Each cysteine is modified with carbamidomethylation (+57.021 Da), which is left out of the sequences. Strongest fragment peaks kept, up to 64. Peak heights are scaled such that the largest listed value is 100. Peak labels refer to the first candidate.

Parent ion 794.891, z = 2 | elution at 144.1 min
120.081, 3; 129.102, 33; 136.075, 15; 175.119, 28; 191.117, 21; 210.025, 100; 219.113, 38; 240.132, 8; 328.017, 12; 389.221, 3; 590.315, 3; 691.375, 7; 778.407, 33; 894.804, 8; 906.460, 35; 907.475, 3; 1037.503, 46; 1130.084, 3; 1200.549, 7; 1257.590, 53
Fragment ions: y12 1257.590; y10 1037.503; b2 219.113; y9 906.460; y8 778.407; y1 175.119; a2 191.117; immonium Y 136.075; y11 1200.549; y7 691.375; immonium F 120.081; b4 389.221; y6 590.315
Candidate sequences: {"AFIGYMQSTGSSALR": "99%"}
PTMs: none
Molecular formula: C69H109N19O22S
Share of listed intensity explained: 64%
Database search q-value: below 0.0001
Source protein: Zeta toxin domain-containing protein (PP_2343, Q88KE7)
Protein's organism: Pseudomonas putida

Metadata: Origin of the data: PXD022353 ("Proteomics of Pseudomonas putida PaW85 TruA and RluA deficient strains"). Material from Pseudomonas putida KT2440 was analysed. Recorded for this sample: strain: PaW85 (KT2440 isogenic); material: whole cells; genotype: wild type; medium: M9 glucose + casamino acids; time: mid-log phase. Proteins were cut into peptides with trypsin. MS/MS acquired on LTQ Orbitrap XL.